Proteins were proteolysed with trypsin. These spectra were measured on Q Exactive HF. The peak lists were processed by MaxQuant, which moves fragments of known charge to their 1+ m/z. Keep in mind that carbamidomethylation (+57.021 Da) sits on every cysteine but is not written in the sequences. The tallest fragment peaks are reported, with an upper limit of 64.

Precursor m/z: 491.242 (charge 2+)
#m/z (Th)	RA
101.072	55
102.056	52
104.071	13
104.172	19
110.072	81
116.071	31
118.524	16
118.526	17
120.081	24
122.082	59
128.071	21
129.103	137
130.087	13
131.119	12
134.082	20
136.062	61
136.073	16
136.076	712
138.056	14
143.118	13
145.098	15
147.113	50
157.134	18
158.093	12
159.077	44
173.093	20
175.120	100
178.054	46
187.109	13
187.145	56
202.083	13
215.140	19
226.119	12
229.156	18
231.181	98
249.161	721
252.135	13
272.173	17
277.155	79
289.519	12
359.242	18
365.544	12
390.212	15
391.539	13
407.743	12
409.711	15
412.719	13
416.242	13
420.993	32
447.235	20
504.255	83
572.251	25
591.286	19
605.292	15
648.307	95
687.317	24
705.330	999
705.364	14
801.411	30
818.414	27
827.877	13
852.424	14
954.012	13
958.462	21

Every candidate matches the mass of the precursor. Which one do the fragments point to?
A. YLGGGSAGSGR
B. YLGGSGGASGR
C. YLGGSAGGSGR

B = YLGGSGGASGR. Matching b and y ions: 8 for A, 10 for B and 8 for C.

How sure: 99%
Interpreted peaks:
imm Y 136.076
y1-NH3 158.093
internal-AS 159.077
y1 175.120
internal-GGS 202.083
a2 249.161
b2 277.155
y4 390.212
y10++ 409.711
y5 447.235
y6 504.255
y7 591.286
y8 648.307
y9-H2O 687.317
y9 705.330
y10 818.414